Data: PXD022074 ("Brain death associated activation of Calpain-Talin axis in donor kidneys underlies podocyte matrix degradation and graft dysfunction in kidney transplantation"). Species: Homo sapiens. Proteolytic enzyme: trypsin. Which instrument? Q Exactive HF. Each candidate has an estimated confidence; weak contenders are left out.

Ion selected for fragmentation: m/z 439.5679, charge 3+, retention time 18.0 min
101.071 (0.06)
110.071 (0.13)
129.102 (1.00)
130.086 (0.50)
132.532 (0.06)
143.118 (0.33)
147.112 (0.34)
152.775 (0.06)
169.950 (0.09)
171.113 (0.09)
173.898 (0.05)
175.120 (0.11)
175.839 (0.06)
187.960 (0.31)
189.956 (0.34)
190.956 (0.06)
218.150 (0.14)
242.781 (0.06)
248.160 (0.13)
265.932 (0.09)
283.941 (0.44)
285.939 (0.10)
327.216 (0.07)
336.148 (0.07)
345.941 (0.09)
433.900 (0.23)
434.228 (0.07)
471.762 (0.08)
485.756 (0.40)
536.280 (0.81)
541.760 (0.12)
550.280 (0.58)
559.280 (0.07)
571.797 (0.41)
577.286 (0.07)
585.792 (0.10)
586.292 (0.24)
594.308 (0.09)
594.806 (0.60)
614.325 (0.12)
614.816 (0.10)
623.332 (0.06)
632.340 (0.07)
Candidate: AVRETQEREAK
Match probability: 99%
PTMs: none
Monoisotopic mass: 1315.6844 Da
Mass error: -1.9 ppm
Matched intensity: 49%
Bond coverage: 7 of 10
Source protein: Coatomer subunit delta (ARCN1, P48444)
Protein's organism: Homo sapiens
Measured neutral mass: 1315.682 Da
Order not shown by the fragments: E4-Q6, E7-R8
What each peak is: 101.071 [immonium Q] | 129.102 [y1-H2O] | 130.086 [y1-NH3] | 143.118 [a2] | 147.112 [y1] | 171.113 [b2] | 218.150 [y2] | 327.216 [b3] | 433.900 [prec-NH3 3+] | 485.756 [b8 2+] | 541.760 [b9-NH3 2+] | 550.280 [b9 2+] | 577.286 [b10-NH3 2+] | 585.792 [b10 2+] | 614.325 [y5-H2O] | 614.816 [y10-NH3 2+] | 623.332 [y10 2+] | 632.340 [y5]